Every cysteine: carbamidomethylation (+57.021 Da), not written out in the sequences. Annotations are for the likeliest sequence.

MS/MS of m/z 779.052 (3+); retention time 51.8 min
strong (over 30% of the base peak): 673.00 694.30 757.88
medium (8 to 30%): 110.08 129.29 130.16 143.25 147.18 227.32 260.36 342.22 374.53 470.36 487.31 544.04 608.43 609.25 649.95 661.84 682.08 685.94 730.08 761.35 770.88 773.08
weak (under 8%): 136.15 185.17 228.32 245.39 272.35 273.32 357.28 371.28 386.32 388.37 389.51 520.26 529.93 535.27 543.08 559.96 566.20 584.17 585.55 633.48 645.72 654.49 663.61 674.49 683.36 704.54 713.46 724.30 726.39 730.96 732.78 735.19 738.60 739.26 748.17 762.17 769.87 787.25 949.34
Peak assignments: 673.00: b11-H2O++, 682.08: b11++, 608.43: b10++, 544.04: b9++, 260.36: y2, 773.08: parent-H2O+++, 147.18: y1, 110.08: imm(H), 470.36: y4-NH3, 487.31: y4, 738.60: b12++, 136.15: imm(Y), 949.34: b8, 713.46: y7-NH3
Leading candidate: TREGNDLYHEM[Oxidation]IESGVINLK isolated at M+1
Match probability: 90%
Lower-ranked matches: none
Calculated monoisotopic mass: 2333.1322 Da | Bonds covered: 8 of 19 | From protein: ATP synthase F(1) complex catalytic subunit beta, mitochondrial (Atp5f1b, P56480) | Location: 240-259 | Protein's organism: Mus musculus | Neutral mass: 2334.134 Da (M+1 peak)

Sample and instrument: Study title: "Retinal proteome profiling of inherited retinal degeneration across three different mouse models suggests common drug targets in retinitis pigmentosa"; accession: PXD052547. Source organism: Mus musculus. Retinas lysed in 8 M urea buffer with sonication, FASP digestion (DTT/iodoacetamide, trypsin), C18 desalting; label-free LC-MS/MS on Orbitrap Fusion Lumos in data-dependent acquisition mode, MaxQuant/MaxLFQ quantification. Protease: trypsin. The instrument was Orbitrap Fusion Lumos, and the fragmentation method was HCD. The fragment scans are low resolution (about ±0.5 m/z).